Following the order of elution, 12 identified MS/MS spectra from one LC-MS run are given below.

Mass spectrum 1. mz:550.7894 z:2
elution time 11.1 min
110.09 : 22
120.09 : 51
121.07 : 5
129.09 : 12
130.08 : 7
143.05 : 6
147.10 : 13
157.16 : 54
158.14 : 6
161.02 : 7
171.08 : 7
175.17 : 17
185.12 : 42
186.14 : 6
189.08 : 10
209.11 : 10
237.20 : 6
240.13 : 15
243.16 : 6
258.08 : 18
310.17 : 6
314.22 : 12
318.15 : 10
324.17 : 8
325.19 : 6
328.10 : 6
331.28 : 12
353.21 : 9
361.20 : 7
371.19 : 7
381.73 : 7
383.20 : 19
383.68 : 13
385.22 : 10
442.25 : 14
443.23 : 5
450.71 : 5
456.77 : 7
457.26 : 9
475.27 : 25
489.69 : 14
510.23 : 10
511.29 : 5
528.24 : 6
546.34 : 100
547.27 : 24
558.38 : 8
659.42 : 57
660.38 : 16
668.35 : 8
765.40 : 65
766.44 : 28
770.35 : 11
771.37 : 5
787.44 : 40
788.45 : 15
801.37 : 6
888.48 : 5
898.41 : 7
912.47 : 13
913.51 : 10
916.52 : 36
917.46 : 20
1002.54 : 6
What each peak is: 546.34 y5; 659.42 y6; 157.16 a2 or y1-H2O; 185.12 b2; 787.44 y7; 916.52 y8; 475.27 y4; 547.27 y5 M+1; 917.46 y8 M+1; 175.17 y1; 660.38 y6 M+1; 788.45 y7 M+1; 442.25 b4; 314.22 b3; 770.35 y7-NH3; 385.22 y7-H2O 2+; 457.26 y4-H2O; 361.20 y3; 528.24 y5-H2O; 771.37 y7-NH3 M+1; 443.23 b4 M+1
Sequences that fit:
#1 ALEQIANADR (high)

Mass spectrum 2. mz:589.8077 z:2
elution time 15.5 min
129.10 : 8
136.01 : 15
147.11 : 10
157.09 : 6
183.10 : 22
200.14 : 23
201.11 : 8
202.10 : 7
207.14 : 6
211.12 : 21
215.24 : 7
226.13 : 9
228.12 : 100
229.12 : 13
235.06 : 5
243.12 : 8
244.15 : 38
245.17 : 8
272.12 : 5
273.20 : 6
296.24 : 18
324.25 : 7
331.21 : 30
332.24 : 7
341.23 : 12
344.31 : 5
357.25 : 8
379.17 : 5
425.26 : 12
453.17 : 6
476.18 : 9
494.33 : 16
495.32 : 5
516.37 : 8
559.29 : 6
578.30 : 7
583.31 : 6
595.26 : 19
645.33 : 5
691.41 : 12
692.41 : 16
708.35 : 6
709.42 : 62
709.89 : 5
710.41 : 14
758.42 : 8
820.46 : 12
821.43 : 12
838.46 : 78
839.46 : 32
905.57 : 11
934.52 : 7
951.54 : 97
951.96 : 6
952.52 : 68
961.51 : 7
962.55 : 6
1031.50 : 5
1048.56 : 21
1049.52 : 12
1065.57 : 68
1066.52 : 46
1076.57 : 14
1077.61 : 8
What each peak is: 228.12 b2; 951.54 y8; 838.46 y7; 1065.57 y9; 709.42 y6; 1066.52 y9 M+1; 244.15 y2; 839.46 y7 M+1; 331.21 y3; 200.14 a2; 211.12 b2-NH3; 1048.56 y9-NH3; 595.26 y5; 494.33 y4; 692.41 y6-NH3; 136.01 immonium Y; 691.41 y6-H2O; 821.43 y7-NH3; 341.23 b3; 820.46 y7-H2O or a7; 1049.52 y9-NH3 M+1; 147.11 y1; 226.13 y2-H2O; 129.10 y1-H2O; 324.25 b3-NH3; 578.30 y5-NH3; 934.52 y8-NH3; 453.17 b4-NH3; 495.32 y4 M+1
Sequences that fit:
#1 INLENTYSPK (high)

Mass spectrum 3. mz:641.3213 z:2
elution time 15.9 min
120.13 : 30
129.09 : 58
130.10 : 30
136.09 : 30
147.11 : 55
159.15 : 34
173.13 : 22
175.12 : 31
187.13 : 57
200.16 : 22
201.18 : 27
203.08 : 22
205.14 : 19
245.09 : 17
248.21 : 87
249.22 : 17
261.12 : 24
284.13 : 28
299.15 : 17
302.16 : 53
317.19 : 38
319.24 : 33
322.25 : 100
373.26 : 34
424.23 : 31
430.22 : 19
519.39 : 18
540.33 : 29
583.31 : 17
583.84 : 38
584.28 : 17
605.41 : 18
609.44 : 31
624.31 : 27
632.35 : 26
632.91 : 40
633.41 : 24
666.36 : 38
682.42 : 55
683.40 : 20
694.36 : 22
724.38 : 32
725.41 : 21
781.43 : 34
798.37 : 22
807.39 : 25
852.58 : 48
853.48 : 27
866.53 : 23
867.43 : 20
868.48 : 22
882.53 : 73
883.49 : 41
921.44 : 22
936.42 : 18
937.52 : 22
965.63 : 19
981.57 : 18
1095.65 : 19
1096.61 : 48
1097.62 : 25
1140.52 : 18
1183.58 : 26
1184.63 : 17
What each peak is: 129.09 y1-H2O; 187.13 b2; 147.11 y1; 666.36 y6; 159.15 a2; 609.44 y5; 120.13 immonium F; 632.35 precursor-H2O 2+; 866.53 y8; 937.52 y9; 1095.65 y11
Sequences that fit:
#1 VSGTATVGGEFEK (high)

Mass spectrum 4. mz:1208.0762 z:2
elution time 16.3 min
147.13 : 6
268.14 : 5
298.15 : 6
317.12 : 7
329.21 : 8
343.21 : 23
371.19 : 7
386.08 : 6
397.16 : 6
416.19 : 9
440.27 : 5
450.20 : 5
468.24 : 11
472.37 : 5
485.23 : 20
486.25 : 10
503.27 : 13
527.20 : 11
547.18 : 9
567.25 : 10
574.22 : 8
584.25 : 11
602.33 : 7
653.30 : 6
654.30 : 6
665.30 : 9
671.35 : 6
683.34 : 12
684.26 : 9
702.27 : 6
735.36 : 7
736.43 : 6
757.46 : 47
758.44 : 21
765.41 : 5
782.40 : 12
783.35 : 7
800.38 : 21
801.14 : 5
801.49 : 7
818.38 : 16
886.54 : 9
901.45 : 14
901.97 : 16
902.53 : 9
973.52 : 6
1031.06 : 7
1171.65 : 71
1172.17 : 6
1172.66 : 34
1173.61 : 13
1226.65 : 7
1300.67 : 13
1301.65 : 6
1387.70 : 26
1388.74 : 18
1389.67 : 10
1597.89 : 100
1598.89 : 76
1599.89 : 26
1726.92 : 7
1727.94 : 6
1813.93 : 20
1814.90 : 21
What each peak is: 1597.89 y15; 1598.89 y15 M+1; 1171.65 y11; 757.46 y7; 1387.70 y13; 343.21 y3; 758.44 y7 M+1; 800.38 b8-H2O; 1814.90 y17 M+1; 485.23 b5-H2O; 1813.93 y17; 1388.74 y13 M+1; 818.38 b8; 1300.67 y12; 503.27 b5; 584.25 b6-H2O; 886.54 y8; 416.19 b4; 574.22 a6; 329.21 b3; 1226.65 b12-H2O; 602.33 b6; 1726.92 y16; 1301.65 y12 M+1; 973.52 y9; 147.13 y1; 671.35 b7-H2O; 472.37 y4
Sequences that fit:
#1 VNDSSVSEPISEPTSEPTSEPVK (high)

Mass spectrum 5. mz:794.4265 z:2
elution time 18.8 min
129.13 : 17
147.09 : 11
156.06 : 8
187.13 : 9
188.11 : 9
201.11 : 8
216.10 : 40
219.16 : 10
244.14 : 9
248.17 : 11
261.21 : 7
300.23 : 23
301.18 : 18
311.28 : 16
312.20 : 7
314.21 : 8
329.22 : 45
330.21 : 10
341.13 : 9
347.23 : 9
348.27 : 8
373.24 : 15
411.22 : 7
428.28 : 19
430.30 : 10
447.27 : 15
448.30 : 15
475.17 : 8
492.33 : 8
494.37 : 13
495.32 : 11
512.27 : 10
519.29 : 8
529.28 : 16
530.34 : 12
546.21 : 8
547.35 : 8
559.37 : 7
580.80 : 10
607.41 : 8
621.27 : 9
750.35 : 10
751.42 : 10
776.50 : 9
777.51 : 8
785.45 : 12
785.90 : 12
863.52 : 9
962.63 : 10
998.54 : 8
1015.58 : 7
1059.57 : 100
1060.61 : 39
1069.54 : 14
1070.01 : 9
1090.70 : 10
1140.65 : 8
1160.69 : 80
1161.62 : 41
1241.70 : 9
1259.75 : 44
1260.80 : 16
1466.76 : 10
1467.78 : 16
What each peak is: 1059.57 y9; 1160.69 y10; 329.22 b3; 1259.75 y11; 1161.62 y10 M+1; 216.10 b2; 1060.61 y9 M+1; 428.28 b4; 129.13 y1-H2O; 1260.80 y11 M+1; 529.28 b5; 311.28 b3-H2O; 785.45 precursor-H2O 2+; 147.09 y1; 962.63 y8; 580.80 y10 2+; 750.35 y6; 512.27 b5-NH3; 621.27 y5; 1241.70 y11-H2O; 863.52 y7; 492.33 y4; 314.21 y3-H2O; 475.17 y4-NH3; 411.22 b4-NH3
Sequences that fit:
#1 NTLVTPVLEEC[Carbamidomethyl]GKK (high)

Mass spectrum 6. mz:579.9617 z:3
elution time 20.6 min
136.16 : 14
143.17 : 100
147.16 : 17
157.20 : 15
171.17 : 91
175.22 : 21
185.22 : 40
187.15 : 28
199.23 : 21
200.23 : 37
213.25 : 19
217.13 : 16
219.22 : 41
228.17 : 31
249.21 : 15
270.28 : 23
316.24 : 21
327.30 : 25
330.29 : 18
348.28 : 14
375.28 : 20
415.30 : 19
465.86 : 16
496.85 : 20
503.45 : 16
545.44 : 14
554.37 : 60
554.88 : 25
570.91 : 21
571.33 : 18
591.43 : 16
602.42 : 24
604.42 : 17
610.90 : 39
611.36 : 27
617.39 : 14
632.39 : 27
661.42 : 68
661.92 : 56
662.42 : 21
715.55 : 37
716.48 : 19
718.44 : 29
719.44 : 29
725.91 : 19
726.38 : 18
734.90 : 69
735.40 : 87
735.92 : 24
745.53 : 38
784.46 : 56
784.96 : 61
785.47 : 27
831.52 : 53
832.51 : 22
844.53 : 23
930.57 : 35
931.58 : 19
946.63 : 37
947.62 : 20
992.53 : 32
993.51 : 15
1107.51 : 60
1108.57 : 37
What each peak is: 143.17 a2; 171.17 b2; 734.90 y13 2+; 661.42 y12 2+; 1107.51 y10; 554.37 y10 2+; 784.46 y14 2+; 610.90 y11 2+; 1108.57 y10 M+1; 992.53 y9; 719.44 y6; 270.28 b3; 175.22 y1; 496.85 y9 2+; 375.28 y3; 591.43 y5; 993.51 y9 M+1; 157.20 y1-H2O; 545.44 y10-H2O 2+
Sequences that fit:
#1 AVVFTIDGTDKTDAER (high)

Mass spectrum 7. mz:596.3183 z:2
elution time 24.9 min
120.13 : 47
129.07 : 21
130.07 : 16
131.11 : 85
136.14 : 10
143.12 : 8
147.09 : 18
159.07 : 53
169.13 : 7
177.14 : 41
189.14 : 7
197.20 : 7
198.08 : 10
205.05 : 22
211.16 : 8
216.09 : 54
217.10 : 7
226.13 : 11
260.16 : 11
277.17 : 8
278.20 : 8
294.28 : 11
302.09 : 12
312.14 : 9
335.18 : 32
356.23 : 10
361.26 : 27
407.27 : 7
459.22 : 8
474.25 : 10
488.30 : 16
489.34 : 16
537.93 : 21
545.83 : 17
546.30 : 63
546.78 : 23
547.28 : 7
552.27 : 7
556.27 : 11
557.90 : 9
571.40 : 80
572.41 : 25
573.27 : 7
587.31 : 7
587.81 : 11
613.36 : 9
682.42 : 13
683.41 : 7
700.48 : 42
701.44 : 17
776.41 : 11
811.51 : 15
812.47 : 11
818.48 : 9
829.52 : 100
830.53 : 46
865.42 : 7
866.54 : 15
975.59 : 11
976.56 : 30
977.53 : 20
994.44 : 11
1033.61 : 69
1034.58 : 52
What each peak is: 829.52 y7; 131.11 a2; 571.40 y5; 1033.61 y9; 216.09 b3; 159.07 b2; 1034.58 y9 M+1; 120.13 immonium F; 830.53 y7 M+1; 700.48 y6; 335.18 a4; 976.56 y8; 361.26 y3; 572.41 y5 M+1; 129.07 y1-H2O; 977.53 y8 M+1; 147.09 y1; 701.44 y6 M+1; 811.51 y7-H2O; 682.42 y6-H2O; 260.16 y2; 474.25 b5-H2O or y4; 198.08 b3-H2O; 277.17 y5-H2O 2+; 587.31 precursor-H2O 2+
Sequences that fit:
#1 SAGFEEPITIK (high)

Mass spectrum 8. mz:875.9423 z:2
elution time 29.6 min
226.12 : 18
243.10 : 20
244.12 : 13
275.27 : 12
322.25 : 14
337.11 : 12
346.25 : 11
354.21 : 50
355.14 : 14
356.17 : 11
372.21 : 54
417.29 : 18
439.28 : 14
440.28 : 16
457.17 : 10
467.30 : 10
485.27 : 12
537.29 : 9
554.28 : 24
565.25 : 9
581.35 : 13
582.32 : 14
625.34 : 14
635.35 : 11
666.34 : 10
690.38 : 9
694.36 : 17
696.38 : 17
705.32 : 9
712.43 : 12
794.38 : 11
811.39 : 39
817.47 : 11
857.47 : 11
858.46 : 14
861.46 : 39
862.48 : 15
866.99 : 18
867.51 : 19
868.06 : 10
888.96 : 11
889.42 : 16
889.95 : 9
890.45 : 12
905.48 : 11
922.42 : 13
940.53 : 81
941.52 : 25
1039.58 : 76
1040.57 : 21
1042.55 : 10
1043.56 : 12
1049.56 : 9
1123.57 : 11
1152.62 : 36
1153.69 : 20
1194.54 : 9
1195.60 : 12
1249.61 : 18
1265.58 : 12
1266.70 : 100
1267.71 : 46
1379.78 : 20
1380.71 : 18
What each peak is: 1266.70 y13; 940.53 y10; 1039.58 y11; 372.21 b3; 354.21 b3-H2O; 1267.71 y13 M+1; 811.39 y9 or b7; 1152.62 y12; 941.52 y10 M+1; 554.28 y6; 1040.57 y11 M+1; 1379.78 y14; 1153.69 y12 M+1; 417.29 y5; 866.99 precursor-H2O 2+; 226.12 b2-H2O; 1380.71 y14 M+1; 696.38 y8; 694.36 b6-H2O; 625.34 y7; 582.32 b5-NH3; 581.35 b5-H2O; 922.42 b8-H2O or y10-H2O; 244.12 b2; 712.43 b6; 275.27 y3; 485.27 b4; 794.38 b7-NH3 or y9-NH3; 346.25 y4; 467.30 b4-H2O; 690.38 y14 2+; 537.29 y6-NH3
Sequences that fit:
#1 ENQINLVEDAAHAAGAK (high)

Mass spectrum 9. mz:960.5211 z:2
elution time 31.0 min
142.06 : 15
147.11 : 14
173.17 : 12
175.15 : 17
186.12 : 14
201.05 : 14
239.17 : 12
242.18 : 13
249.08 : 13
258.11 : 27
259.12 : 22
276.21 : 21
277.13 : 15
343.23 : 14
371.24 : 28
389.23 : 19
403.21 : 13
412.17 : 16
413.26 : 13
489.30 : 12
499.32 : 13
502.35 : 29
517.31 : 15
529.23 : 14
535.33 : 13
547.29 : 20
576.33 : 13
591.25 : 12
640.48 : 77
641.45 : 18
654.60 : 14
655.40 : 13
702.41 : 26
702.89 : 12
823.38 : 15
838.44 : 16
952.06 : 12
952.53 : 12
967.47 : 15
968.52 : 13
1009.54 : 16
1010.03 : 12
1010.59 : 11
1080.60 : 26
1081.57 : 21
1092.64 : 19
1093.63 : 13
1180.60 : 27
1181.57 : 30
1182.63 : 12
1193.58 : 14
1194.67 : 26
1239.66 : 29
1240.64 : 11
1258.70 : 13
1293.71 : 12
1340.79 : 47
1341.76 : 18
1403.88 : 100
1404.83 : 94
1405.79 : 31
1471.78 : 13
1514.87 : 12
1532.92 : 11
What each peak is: 1403.88 y12; 1404.83 y12 M+1; 371.24 b4-H2O; 258.11 b3-H2O; 1080.60 y9; 702.41 y12 2+; 1081.57 y9 M+1; 276.21 b3; 389.23 b4; 838.44 y7; 823.38 b8-NH3 or y14 2+; 967.47 y8; 517.31 b5; 147.11 y1; 1193.58 y10; 499.32 b5-H2O; 242.18 y2-H2O; 1514.87 y13-NH3; 489.30 a5
Sequences that fit:
#1 TSSIQPILLEGKDDYIK (high)

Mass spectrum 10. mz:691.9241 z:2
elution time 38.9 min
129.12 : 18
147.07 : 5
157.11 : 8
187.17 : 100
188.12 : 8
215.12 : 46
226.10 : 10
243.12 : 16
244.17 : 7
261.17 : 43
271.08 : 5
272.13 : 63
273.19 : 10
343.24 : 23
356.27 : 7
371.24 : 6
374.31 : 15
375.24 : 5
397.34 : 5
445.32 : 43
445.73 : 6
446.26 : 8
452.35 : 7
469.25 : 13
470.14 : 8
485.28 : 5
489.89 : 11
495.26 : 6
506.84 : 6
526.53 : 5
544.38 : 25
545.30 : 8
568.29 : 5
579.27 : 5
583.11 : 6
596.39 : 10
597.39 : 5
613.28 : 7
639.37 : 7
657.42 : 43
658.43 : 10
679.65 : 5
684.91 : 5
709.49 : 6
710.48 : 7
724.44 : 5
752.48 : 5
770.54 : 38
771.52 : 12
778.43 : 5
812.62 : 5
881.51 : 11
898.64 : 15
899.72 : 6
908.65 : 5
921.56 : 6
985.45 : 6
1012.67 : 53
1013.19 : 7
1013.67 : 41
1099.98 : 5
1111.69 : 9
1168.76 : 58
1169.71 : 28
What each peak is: 187.17 a2; 272.13 b3; 1168.76 y11; 1012.67 y9; 215.12 b2; 261.17 y2; 657.42 y6; 445.32 y4; 770.54 y7; 1169.71 y11 M+1; 544.38 y5; 343.24 a4; 129.12 y1-H2O; 243.12 y2-H2O; 898.64 y8; 374.31 y3; 771.52 y7 M+1; 881.51 y8-NH3; 596.39 b6-NH3; 658.43 y6 M+1; 1111.69 y10; 545.30 y5 M+1; 356.27 y3-H2O; 613.28 b6; 371.24 b4; 921.56 b9-NH3; 506.84 y9 2+; 709.49 b7-NH3; 899.72 y8 M+1; 147.07 y1; 375.24 y3 M+1; 485.28 b5
Sequences that fit:
#1 TLGVNQLIVAINK (high)

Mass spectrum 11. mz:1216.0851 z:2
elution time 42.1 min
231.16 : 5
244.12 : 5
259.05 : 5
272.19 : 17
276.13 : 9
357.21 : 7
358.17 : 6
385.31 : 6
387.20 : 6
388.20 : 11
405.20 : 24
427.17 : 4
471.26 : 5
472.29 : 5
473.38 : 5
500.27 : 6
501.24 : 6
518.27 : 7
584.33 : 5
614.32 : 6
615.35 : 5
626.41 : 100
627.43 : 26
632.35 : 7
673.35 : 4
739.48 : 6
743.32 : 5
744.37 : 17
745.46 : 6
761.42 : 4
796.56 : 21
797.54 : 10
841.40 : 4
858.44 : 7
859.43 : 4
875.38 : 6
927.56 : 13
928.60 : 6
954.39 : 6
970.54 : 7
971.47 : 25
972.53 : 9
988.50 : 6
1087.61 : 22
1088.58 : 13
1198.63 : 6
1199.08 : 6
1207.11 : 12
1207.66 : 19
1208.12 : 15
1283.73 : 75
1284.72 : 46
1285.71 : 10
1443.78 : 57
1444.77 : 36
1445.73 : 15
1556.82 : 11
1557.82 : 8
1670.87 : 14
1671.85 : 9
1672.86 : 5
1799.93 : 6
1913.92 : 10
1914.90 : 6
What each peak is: 626.41 y6; 1283.73 y12; 1443.78 y13; 1284.72 y12 M+1; 1444.77 y13 M+1; 627.43 y6 M+1; 971.47 b8-NH3; 405.20 b3; 1087.61 y10; 796.56 y8; 272.19 y2; 744.37 b6-NH3; 1670.87 y15; 927.56 y9; 1088.58 y10 M+1; 1207.11 precursor-H2O 2+; 388.20 b3-NH3; 1556.82 y14; 1913.92 y17; 797.54 y8 M+1; 276.13 b2; 972.53 b8-NH3 M+1; 1671.85 y15 M+1; 1557.82 y14 M+1; 518.27 b4; 858.44 b7-NH3; 970.54 b8-H2O; 632.35 b5; 501.24 b4-NH3; 988.50 b8; 928.60 y9 M+1; 739.48 y7; 745.46 b6-NH3 M+1; 500.27 b4-H2O; 1799.93 y16; 387.20 b3-H2O; 1914.90 y17 M+1; 614.32 b5-H2O; 385.31 y3; 875.38 b7; 472.29 y4; 743.32 b6-H2O; 259.05 b2-NH3; 761.42 b6; 859.43 b7-NH3 M+1
Sequences that fit:
#1 QFEINENIC[Carbamidomethyl]PVC[Carbamidomethyl]MGLPGSLPR (high)

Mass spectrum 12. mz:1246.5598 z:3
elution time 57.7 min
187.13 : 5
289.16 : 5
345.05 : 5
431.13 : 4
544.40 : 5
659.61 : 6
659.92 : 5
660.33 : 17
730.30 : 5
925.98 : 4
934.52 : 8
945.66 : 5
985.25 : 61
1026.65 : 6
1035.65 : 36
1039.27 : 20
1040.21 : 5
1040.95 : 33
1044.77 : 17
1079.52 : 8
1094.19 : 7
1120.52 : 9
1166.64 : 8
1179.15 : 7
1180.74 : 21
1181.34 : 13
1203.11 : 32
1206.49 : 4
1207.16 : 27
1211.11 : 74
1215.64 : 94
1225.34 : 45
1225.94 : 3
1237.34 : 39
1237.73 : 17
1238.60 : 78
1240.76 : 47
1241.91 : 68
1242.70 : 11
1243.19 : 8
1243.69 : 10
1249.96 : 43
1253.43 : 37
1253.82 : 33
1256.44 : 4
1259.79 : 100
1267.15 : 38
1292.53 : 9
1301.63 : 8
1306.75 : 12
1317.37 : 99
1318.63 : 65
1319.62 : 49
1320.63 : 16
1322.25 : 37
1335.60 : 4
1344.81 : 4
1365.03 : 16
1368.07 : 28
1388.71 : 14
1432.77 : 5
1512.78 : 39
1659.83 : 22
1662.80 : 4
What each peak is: 1318.63 y11; 1319.62 y11 M+1; 1240.76 precursor-H2O 3+; 1659.83 b15-H2O; 1120.52 y9; 934.52 y8; 1301.63 y11-NH3; 659.92 y11 2+; 289.16 y2; 544.40 b5; 187.13 a2; 730.30 b7; 431.13 b4; 1662.80 y14
Sequences that fit:
#1 DVSELGEDPSQFLEMDGLIC[Carbamidomethyl]AIPTWNTGEDENR (fairly high)

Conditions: The biological source of the sample is Nitrosopumilus maritimus SCM1. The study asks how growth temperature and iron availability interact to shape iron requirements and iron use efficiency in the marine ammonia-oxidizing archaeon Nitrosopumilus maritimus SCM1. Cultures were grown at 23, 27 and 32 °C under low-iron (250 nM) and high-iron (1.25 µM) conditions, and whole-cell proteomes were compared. The protein sample was treated with trypsin for digestion. Acquisition instrument: Orbitrap Fusion. The fragment scans are low resolution (about ±0.5 m/z).